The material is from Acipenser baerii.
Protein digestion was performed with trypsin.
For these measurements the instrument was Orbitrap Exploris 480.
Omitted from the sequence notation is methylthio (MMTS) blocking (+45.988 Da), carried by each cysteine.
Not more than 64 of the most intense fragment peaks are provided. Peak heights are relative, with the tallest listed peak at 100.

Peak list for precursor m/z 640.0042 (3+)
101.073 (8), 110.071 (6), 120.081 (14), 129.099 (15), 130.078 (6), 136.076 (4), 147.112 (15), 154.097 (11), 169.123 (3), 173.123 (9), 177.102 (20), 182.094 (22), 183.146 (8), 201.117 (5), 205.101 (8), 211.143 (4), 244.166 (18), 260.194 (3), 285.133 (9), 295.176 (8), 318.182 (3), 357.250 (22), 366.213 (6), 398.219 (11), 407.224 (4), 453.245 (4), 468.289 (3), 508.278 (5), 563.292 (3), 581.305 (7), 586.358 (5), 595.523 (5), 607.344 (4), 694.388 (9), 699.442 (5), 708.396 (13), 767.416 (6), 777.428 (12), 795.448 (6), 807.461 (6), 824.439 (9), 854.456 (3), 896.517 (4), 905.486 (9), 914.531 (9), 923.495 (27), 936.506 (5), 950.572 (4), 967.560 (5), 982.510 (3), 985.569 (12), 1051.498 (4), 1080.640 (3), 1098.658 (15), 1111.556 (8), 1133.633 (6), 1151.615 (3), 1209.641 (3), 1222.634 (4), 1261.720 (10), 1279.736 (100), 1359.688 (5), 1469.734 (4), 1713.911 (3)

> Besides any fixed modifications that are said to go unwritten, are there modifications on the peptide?
Nope.

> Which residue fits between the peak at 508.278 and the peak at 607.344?
Observed 99.066, residue mass 99.068, matched to valine (V).

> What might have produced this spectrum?
GFLLQHSAQEVTVTYPK (prob. 99%)

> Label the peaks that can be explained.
{"110.071": "imm(H)", "120.081": "imm(F)", "136.076": "imm(Y)", "147.112": "y1", "177.102": "a2", "205.101": "b2", "244.166": "y2", "295.176": "y5-H2O++", "318.182": "b3", "407.224": "y3", "508.278": "y4", "607.344": "y5", "708.396": "y6", "807.461": "y7", "854.456": "b8", "936.506": "y8", "982.510": "b9", "1111.556": "b10", "1222.634": "y11", "1359.688": "y12", "1469.734": "y13-H2O", "1713.911": "y15"}